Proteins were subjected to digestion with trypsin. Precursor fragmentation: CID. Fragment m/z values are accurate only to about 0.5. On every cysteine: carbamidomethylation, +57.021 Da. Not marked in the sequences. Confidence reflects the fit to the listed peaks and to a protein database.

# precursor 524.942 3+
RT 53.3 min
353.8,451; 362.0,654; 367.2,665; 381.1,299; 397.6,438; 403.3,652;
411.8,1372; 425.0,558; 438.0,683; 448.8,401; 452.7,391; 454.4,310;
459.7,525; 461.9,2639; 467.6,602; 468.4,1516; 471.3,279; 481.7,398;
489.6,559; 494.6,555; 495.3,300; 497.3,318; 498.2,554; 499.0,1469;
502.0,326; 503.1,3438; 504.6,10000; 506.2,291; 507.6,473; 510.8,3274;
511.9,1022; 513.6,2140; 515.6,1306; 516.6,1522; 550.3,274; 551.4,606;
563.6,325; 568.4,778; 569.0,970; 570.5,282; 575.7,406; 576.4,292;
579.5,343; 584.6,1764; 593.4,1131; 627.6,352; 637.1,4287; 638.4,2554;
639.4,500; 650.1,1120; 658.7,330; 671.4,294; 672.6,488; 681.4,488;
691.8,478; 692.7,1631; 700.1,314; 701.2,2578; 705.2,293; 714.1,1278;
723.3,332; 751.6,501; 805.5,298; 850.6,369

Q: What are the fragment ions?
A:
- 551.4: y4
- 751.6: y6
- 850.6: y7
- 637.1: y10²⁺
- 701.2: y11²⁺
- 723.3: b5
- 411.8: b6²⁺
- 468.4: b7²⁺
- 593.4: b9²⁺
- 650.1: b10²⁺
- 714.1: b11²⁺
- 584.6: b9-H2O²⁺

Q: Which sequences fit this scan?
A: {"(+43.01)-EQHERVLSYIQK": 0.85}

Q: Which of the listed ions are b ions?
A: b5, b6, b7, b9, b10 and b11.

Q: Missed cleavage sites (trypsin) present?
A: No cut occurred after R5, so the count is 1.

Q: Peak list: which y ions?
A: y4, y6, y7, y10 and y11.

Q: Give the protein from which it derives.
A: Putative aldehyde dehydrogenase DhaS (dhaS, O34660), residues 346 to 357.